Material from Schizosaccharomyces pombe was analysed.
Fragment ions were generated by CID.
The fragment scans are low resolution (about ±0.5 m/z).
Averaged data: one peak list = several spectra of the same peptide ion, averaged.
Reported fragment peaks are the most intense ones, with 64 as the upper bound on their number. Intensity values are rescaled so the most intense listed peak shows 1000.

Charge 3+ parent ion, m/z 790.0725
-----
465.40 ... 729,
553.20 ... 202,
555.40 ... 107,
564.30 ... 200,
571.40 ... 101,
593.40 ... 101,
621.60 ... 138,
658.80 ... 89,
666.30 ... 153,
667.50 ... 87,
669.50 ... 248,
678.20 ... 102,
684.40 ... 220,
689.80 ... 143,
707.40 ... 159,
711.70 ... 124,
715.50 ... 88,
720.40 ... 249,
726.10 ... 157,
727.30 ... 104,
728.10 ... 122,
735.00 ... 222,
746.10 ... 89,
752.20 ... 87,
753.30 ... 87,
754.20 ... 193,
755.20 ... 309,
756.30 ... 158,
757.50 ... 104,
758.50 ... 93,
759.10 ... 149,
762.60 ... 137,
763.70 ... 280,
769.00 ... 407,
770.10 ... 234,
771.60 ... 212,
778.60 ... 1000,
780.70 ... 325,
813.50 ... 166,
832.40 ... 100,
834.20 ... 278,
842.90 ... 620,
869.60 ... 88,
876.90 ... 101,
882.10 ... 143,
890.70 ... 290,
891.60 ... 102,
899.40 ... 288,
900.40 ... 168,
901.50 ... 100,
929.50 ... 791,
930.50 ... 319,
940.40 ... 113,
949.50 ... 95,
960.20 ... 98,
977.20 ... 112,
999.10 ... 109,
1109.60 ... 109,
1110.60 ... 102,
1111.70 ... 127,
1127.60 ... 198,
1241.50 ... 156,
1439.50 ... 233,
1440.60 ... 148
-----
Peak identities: y8+ (832.40), y9+ +P (929.50), y9++ (465.40), y11++ +PT (564.30), y14++ +LNN (735.00), y15++ +S (778.60), y16++ +E (842.90), y17++ +I (899.40), b5+ (571.40), b6+ +I (684.40), b7+ +E (813.50), b13++ (720.40), b14++ +P (769.00), b18++ (999.10), y12++ or b11++ (621.60), b10-H2O+ or y11-H2O+ (1109.60), y11+ or b10+ (1127.60), y12+ or b11+ (1241.50), y9+ isotope (930.50)
Peptide candidates:
1. ETIQVIESLNNPTPPTDFPGAK (prob. 90%)
Monoisotopic mass: 2367.1958 Da; Matched intensity: 48%; Bond coverage: 8 of 21; Organism: Schizosaccharomyces pombe